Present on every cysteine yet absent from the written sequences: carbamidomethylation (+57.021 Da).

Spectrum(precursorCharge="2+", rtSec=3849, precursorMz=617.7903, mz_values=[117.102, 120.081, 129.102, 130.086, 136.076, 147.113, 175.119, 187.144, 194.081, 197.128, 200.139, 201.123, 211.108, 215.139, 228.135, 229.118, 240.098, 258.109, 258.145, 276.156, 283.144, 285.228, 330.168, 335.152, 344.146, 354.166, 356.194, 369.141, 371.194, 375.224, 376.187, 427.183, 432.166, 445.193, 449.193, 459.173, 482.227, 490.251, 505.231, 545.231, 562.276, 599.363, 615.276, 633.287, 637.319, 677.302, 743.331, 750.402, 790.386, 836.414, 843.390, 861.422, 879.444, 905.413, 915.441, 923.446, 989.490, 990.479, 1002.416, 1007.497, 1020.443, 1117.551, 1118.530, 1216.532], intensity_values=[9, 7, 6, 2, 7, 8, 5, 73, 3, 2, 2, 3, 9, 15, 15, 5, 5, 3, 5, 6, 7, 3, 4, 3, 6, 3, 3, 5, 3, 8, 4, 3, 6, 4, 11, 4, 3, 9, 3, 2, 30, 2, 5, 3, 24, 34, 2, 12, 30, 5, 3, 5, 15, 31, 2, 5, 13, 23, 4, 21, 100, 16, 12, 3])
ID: TLDDLDINCR - almost certain, 99%
Precursor error: +0.1 ppm | Share of listed intensity explained: 54% | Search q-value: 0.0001
Peak annotations: 175.119 y1, 187.144 a2, 197.128 b2-18, 201.123 int LD-28, 215.139 b2, 229.118 int LD, 330.168 b3, 335.152 y2, 344.146 int LDD, 427.183 b4-18, 432.166 y3-17, 445.193 b4, 449.193 y3, 459.173 int DDLD, 562.276 y4, 677.302 y5, 790.386 y6, 905.413 y7, 1020.443 y8
Apparently also in the isolation window: VQQEIFDVEK, charge 2, m/z 617.82; its peaks: 147.113 y1, 228.135 b2, 276.156 y2, 356.194 b3, 375.224 y3, 490.251 y4, 637.319 y5, 750.402 y6, 879.444 y7

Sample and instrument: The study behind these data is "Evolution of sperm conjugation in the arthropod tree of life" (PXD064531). Sample conditions: organism: Cuerna striata; material: spermatostyles (pooled from several males); extract: SDS-PAGE gel slice, in-gel tryptic digest; fraction: gel slice 3. Enzyme used for proteolysis: trypsin. Recorded on Orbitrap Fusion Lumos.